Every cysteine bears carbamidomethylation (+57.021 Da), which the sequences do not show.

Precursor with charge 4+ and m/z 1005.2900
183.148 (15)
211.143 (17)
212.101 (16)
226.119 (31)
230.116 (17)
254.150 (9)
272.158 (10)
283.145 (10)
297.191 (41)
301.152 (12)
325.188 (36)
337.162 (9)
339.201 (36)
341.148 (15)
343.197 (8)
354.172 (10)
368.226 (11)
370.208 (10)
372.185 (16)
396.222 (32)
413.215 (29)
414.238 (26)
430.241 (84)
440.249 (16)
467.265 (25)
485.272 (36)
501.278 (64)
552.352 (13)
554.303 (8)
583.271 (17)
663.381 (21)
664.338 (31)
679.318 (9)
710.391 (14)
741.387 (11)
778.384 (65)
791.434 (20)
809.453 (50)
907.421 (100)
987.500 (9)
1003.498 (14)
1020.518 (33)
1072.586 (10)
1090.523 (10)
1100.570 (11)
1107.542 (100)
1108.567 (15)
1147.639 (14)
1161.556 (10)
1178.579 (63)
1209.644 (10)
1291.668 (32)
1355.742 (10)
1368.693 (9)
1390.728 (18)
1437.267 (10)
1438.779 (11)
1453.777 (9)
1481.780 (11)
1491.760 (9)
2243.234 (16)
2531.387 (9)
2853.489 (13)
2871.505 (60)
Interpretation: ALASAAPAGVPLQPQDLEFTRLPNGLVIASLENYAPASR [90%]
Theoretical neutral mass: 4017.1324 Da | Error: -0.4 ppm | Backbone bonds with an ion: 18 of 38 | Residues the ladder does not order: A1-S4, P7-G9, P11-Q13, P14-D16, E18-L26, P36-R39
Fragment annotation: {"int PL-CO": 183.148, "int PL": 211.143, "int PN": 212.101, "int QP": 226.119, "int ASA": 230.116, "int GVP": 254.150, "int LAS": 272.158, "int ASAA": 301.152, "b4-H2O": 325.188, "int PLQ": 339.201, "int PQD": 341.148, "b4": 343.197, "b5-H2O": 396.222, "y4-NH3": 413.215, "b5": 414.238, "y4": 430.241, "b6-H2O": 467.265, "b6": 485.272, "y5": 501.278, "int PQDLE": 583.271, "y6": 664.338, "b9": 710.391, "y7": 778.384, "b10-H2O": 791.434, "b10": 809.453, "y8": 907.421, "y9": 1020.518, "y10-NH3": 1090.523, "y10": 1107.542, "b13": 1147.639, "y11-NH3": 1161.556, "y11": 1178.579, "y22 2+": 1209.644, "y12": 1291.668, "b15-NH3": 1355.742, "y13": 1390.728, "y27-NH3 2+": 1491.760, "y23": 2531.387, "y26-H2O": 2853.489, "y26": 2871.505}

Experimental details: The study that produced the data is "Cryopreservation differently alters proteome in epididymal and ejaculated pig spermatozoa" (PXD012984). The sample comes from Sus scrofa domesticus. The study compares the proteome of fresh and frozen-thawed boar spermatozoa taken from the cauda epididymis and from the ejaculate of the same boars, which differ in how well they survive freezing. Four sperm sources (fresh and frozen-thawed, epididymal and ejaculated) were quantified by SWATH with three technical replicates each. Recorded for this sample: material: spermatozoa. The sample was digested using trypsin. Which instrument? TripleTOF 5600.